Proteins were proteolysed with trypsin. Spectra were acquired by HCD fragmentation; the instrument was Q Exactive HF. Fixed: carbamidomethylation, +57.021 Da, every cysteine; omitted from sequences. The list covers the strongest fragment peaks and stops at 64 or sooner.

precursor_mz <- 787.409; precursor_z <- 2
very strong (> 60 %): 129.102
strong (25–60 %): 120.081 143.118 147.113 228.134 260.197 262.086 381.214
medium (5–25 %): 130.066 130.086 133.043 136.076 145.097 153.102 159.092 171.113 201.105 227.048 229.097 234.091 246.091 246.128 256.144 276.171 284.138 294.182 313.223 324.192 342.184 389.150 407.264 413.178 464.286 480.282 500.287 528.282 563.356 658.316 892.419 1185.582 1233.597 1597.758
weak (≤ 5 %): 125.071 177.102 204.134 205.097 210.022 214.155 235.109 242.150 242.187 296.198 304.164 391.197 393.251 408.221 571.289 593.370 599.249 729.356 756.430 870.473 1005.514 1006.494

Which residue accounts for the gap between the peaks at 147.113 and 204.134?
The residue matching the gap of 57.021 is glycine (G), residue mass 57.021.

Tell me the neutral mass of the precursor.
A neutral mass of 1572.803 Da follows from (m/z − 1.00728) × 2.

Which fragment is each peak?
mz,ion
120.081,immonium F
129.102,y1-18
130.086,y1-17
136.076,immonium Y
143.118,a2
147.113,y1
153.102,b2-18
171.113,b2
204.134,y2
228.134,b3
242.150,internal-AGI
342.184,internal-IPM
391.197,y4-17
408.221,y4
571.289,y5
658.316,y6
729.356,y7
892.419,y8
1233.597,y11

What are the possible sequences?
  VAGIPMIYASYGFGK, firm
Another precursor seems to contribute: TCIDFKPWEGEENYISVFK, 3+, precursor 788.04. Ions: b2 262.086, y2 294.182, y3 393.251, y4 480.282, y5 593.370, y6 756.430, y7 870.473, y10 1185.582, y13 1597.758